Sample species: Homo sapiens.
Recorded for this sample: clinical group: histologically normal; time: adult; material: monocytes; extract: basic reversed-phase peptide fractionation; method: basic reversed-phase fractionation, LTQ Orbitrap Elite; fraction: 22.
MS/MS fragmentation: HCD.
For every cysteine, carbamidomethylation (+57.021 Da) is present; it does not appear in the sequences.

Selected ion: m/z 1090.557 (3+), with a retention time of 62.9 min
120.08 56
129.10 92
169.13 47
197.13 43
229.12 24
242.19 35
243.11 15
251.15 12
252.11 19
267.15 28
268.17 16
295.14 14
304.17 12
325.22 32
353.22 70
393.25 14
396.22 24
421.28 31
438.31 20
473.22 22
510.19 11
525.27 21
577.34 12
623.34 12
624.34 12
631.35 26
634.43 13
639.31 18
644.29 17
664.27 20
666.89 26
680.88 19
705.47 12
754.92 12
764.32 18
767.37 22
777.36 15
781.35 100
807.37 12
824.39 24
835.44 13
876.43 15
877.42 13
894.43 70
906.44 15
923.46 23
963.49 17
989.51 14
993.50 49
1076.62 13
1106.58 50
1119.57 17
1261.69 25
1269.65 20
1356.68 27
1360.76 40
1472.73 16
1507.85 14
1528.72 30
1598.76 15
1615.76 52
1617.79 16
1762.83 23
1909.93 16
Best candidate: LKPVPVAQENQGVFFSGDSYLVLHNGPEEV
Assignment confidence: confident
Mods: none | Chemical formula: C149H225N37O46 | Monoisotopic mass: 3268.6404 Da | Measured neutral mass: 3268.649 Da
Labelled peaks: y(7) = 781.35; y(8) = 894.43; imm(F) = 120.08; y(15) = 1615.76; y(10) = 1106.58; y(9) = 993.50; int PV-CO = 169.13; int PV = 197.13; b(13) = 1360.76; b(2) = 242.19; int KPV = 325.22; b(4)-NH3 = 421.28; y(14) = 1528.72; int FF-CO = 267.15; y(12) = 1356.68; b(12)²⁺ = 631.35; b(12) = 1261.69; int PVAQ = 396.22; y(2)-H2O = 229.12; y(16) = 1762.83; y(4) = 473.22; int PVAQE = 525.27; b(4) = 438.31; y(11) = 1269.65; int HN = 252.11; b(13)²⁺ = 680.88; y(7)-NH3 = 764.32; int PVAQEN = 639.31; y(6) = 644.29; int PVA = 268.17; y(8)-H2O = 876.43; int NQ = 243.11; int FF = 295.14; int PVPV = 393.25; y(8)-NH3 = 877.42; b(6) = 634.43; b(10) = 1076.62; int GVF = 304.17; int LH = 251.15; b(7) = 705.47